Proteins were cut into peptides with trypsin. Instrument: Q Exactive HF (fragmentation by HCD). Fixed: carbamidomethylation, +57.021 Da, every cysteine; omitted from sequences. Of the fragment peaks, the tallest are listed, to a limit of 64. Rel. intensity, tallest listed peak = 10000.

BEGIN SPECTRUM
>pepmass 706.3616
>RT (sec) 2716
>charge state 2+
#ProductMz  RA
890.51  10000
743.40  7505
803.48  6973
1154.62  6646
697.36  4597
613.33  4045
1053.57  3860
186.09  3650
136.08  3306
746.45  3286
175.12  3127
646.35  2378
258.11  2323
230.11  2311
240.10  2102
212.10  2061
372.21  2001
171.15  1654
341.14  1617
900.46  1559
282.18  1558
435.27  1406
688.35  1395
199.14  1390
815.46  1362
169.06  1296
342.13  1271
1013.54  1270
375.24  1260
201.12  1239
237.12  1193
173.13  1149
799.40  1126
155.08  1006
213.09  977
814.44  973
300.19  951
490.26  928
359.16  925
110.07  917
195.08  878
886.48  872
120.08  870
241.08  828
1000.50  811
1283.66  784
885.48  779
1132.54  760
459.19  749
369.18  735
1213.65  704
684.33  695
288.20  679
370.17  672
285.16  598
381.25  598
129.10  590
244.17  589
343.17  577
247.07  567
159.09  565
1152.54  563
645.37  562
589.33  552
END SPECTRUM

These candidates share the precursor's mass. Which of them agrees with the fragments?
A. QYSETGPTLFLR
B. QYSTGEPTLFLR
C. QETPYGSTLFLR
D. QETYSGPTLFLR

QETYSGPTLFLR, choice D. Counting the matched b and y ions gives 6 for A, 5 for B, 8 for C and 11 for D.

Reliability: 0.99
Explained peaks: 120.08 -> imm(F), 136.08 -> imm(Y), 155.08 -> int. GP, 175.12 -> y1, 230.11 -> a2, 240.10 -> b2-H2O, 241.08 -> b2-NH3, 258.11 -> b2, 288.20 -> y2, 341.14 -> b3-H2O, 342.13 -> b3-NH3, 359.16 -> b3, 435.27 -> y3, 697.36 -> parent-H2O^2, 746.45 -> y6, 803.48 -> y7, 890.51 -> y8, 1053.57 -> y9, 1154.62 -> y10, 1283.66 -> y11